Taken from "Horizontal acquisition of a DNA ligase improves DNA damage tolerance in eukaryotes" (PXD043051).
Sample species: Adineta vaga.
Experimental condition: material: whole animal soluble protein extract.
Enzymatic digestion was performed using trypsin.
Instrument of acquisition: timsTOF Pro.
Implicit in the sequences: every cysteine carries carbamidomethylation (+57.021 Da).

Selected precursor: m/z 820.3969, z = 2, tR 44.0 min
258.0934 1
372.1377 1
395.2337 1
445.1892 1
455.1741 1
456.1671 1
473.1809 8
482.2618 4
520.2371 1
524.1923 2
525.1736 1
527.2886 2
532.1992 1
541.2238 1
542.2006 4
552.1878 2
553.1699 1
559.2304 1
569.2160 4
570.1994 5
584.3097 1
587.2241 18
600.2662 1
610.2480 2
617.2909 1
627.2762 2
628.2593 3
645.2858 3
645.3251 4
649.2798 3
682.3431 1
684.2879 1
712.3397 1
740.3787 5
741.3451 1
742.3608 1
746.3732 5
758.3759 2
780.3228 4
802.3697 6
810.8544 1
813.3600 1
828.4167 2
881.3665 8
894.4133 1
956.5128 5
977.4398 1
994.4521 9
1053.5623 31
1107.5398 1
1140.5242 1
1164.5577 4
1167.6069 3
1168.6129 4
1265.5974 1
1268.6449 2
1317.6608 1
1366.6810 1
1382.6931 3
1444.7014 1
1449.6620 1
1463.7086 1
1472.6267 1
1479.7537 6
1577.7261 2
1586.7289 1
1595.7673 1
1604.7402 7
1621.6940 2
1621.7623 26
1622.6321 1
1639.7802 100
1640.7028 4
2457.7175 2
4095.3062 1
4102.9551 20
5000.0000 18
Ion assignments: b2 (258.0934), b3 (372.1377), y3 (395.2337), a4 (445.1892), b4-H2O (455.1741), b4 (473.1809), y4 (482.2618), y9^2 (527.2886), a5 (559.2304), b5-H2O (569.2160), b5-NH3 (570.1994), y10^2 (584.3097), b5 (587.2241), y5 (645.3251), b6 (684.2879), y13^2 (740.3787), y6 (746.3732), b8 (894.4133), y8 (956.5128), b9-H2O (977.4398), y9 (1053.5623), b10-H2O (1140.5242), y10 (1167.6069), y11 (1268.6449), y12 (1382.6931), y13 (1479.7537), precursor (1639.7802)
Top candidate: CPNTNPPITYSTFK
Conf.: near certain
Alternative assignments: -
Modified residues: only the fixed ones
Calculated monoisotopic mass: 1638.7712 Da
Measured neutral mass: 1638.779 Da
Residues whose order the peaks leave open: P7-I8, T12-K14